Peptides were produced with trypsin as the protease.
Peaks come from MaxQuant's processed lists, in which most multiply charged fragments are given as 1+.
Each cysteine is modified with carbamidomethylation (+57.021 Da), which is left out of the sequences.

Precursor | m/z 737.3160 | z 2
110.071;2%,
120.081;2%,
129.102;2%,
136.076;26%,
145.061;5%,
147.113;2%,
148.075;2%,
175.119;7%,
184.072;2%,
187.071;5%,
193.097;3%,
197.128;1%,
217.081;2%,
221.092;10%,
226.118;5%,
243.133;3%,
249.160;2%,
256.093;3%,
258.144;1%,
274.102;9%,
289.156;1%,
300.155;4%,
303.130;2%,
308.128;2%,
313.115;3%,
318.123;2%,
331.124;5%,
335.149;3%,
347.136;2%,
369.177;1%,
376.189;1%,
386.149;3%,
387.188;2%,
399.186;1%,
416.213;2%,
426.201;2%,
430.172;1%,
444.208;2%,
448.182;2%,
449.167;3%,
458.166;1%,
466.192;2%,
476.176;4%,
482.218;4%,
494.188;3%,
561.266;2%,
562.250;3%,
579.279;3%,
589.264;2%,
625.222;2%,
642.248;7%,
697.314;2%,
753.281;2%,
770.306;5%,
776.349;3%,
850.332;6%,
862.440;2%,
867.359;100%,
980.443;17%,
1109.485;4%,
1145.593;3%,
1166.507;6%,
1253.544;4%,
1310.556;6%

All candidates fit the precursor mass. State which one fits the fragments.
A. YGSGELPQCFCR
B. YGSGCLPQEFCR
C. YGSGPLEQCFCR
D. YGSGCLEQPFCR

A
b and y ions matched to peaks: 13 for A, 9 for B, 11 for C and 10 for D.

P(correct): 99%
Peak assignments: {"y6": 867.359, "immonium Y": 136.076, "y7": 980.443, "b2": 221.092, "internal SGE": 274.102, "y4": 642.248, "y1": 175.119, "y6-17": 850.332, "y9": 1166.507, "y11": 1310.556, "internal GE": 187.071, "y5": 770.306, "internal GS": 145.061, "internal GSGE": 331.124, "internal PQ": 226.118, "y10": 1253.544, "b5-18": 476.176, "internal GEL": 300.155, "y8": 1109.485, "y3": 482.218, "y2": 335.149, "a2": 193.097, "b5": 494.188, "internal PQC": 386.149, "internal SGE-18": 256.093, "internal EL": 243.133, "a5": 466.192, "y2-17": 318.123, "immonium F": 120.081, "b6-18": 589.264, "y4-17": 625.222, "internal SGEL": 387.188, "y5-17": 753.281, "b4-18": 347.136}